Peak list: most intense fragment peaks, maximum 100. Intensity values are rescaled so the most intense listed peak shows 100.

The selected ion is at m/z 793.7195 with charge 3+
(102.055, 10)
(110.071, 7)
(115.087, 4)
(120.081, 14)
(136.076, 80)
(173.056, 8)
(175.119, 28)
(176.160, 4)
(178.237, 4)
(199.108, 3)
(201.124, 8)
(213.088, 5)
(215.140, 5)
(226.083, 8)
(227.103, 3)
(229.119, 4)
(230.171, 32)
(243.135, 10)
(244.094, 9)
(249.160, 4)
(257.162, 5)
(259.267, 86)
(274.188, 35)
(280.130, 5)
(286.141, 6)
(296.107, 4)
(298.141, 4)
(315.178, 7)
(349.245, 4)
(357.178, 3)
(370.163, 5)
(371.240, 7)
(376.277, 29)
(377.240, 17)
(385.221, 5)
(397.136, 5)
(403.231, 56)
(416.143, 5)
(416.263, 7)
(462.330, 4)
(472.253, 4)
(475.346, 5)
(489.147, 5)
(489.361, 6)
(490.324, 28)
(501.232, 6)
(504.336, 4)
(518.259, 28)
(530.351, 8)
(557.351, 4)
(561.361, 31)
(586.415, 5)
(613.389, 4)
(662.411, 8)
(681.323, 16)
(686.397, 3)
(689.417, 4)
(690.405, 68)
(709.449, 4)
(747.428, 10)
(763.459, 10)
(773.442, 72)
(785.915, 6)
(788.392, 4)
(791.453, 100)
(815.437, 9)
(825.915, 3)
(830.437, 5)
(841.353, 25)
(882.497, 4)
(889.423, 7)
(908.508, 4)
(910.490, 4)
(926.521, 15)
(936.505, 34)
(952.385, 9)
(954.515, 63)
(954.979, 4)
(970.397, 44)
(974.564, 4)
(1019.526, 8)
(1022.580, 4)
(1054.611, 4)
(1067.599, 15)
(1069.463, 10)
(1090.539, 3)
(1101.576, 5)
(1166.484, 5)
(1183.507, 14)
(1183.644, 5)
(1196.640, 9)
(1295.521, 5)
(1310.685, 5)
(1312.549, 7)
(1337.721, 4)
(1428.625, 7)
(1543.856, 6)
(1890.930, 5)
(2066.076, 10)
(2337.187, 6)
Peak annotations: y1 at 175.119 | y2 at 274.188 | y3 at 403.231 | y4 at 518.259 | y5 at 681.323 | y6 at 841.353 | y7 at 970.397 | y8 at 1069.463 | y9 at 1183.507 | y10 at 1312.549 | b1 at 377.240 | b2 at 490.324 | b3 at 561.361 | b4 at 690.405 | b5 at 791.453 | b6 at 954.515 | b7 at 1067.599 | b8 at 1196.640 | b9 at 1310.685 | y2-NH3 at 257.162 | y3-H2O at 385.221 | y4-NH3 at 501.232 | y7-H2O at 952.385 | y9-NH3 at 1166.484 | y10-NH3 at 1295.521 | b5-H2O at 773.442 | b6-H2O at 936.505 | a1 at 349.245 | a2 at 462.330 | a4 at 662.411 | a5 at 763.459 | a6 at 926.521 | int. VE-CO at 201.124 | int. LE-CO at 215.140 | int. EN-H2O at 226.083 | int. VE at 229.119 | int. LE at 243.135 | int. EN at 244.094 | int. LEN at 357.178 | imm E at 102.055 | imm F at 120.081 | imm Y at 136.076 | tag ion at 230.171
Rank 1: [+229.1629]-FIAETYLENVEC[+57.0215]YN[+0.9840]EVR
Est. probability: 99%
Competing matches: none
Modifications: a TMT 6/10/11-plex tag on the N-terminus, carbamidomethylation on C12 and deamidation on N14 | Theoretical neutral mass: 2378.1303 Da | Error: +2.7 ppm | Source protein: Purine nucleoside phosphorylase DeoD-type (deoD, O34925) | Organism: Bacillus subtilis | Observed mass: 2378.137 Da

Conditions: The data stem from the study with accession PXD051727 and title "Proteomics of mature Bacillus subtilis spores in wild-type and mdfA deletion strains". Taxon: Bacillus subtilis PY79. Sample conditions: strain: PY79; material: mature spores; extract: high pH reversed-phase peptide fraction; fraction: 2. Peptides were generated by digestion with trypsin. Recorded on Orbitrap Fusion.